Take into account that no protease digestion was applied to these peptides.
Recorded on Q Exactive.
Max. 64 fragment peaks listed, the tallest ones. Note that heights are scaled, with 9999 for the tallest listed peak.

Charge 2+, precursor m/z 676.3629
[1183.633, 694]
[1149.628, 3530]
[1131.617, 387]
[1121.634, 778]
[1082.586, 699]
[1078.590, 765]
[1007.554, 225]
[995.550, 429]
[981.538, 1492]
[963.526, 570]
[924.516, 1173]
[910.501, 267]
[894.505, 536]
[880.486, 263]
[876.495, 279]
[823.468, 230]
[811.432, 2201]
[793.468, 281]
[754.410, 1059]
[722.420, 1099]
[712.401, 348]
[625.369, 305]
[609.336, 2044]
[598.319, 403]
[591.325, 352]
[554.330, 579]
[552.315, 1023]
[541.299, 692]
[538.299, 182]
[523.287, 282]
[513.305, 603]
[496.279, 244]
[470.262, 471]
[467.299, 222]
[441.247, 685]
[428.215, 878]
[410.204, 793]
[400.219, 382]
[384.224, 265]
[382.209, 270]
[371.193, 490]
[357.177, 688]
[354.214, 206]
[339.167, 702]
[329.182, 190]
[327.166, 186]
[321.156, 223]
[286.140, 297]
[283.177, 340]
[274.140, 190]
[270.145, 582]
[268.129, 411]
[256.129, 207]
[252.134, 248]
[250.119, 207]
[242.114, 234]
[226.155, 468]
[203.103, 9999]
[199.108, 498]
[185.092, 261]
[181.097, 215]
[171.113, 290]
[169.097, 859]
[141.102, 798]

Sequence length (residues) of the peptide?
The peptide has 15 residues.

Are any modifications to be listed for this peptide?
No, nothing to report.

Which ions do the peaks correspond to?
203.103 (y2) | 274.140 (y3) | 371.193 (y4) | 329.182 (y7++) | 754.410 (y8) | 811.432 (y9) | 924.516 (y10) | 995.550 (y11) | 1082.586 (y12) | 1183.633 (y13) | 169.097 (b2) | 270.145 (b3) | 357.177 (b4) | 428.215 (b5) | 541.299 (b6) | 598.319 (b7) | 823.468 (b9) | 894.505 (b10) | 981.538 (b11) | 1078.590 (b12) | 1149.628 (b13) | 185.092 (y2-H2O) | 256.129 (y3-H2O) | 252.134 (b3-H2O) | 339.167 (b4-H2O) | 410.204 (b5-H2O) | 523.287 (b6-H2O) | 876.495 (b10-H2O) | 963.526 (b11-H2O) | 1131.617 (b13-H2O) | 141.102 (a2) | 400.219 (a5) | 513.305 (a6) | 1121.634 (a13) | 171.113 (int. LG) | 181.097 (int. PT-H2O) | 199.108 (int. PT) | 226.155 (int. PK) | 268.129 (int. PTS-H2O) | 283.177 (int. GPK) | 286.140 (int. PTS) | 327.166 (int. ASPA) | 354.214 (int. GPKA) | 384.224 (int. PKAS) | 470.262 (int. PTSAL) | 552.315 (int. PKASPA)

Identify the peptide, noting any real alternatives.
{"APTSALGPKASPAPS": "99%"}